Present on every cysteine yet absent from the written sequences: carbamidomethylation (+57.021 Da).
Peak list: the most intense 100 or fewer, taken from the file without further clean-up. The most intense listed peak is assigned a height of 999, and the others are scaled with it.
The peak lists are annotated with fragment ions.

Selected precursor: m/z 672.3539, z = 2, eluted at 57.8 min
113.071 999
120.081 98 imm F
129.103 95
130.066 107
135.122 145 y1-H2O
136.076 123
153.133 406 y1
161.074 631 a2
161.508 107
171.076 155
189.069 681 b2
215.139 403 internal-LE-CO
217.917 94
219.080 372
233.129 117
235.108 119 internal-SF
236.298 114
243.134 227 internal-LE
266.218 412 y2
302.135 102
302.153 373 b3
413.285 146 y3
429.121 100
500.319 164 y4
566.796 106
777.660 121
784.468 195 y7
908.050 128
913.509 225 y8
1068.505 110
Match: GMLEEGNLSFLK(+6.02)
Estimated confidence: 99%
Chemical formula: C53[13C]6H96N14O19S
Monoisotopic mass: 1342.6898 Da
Share of listed intensity explained: 59%
Protein's organism: Mus musculus
Order taken from the database: G1-M2, G6-L8

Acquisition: This sample is of Mus musculus origin. Experimental condition: treatment: germ-free. Proteolysis: trypsin. Precursor fragmentation: HCD.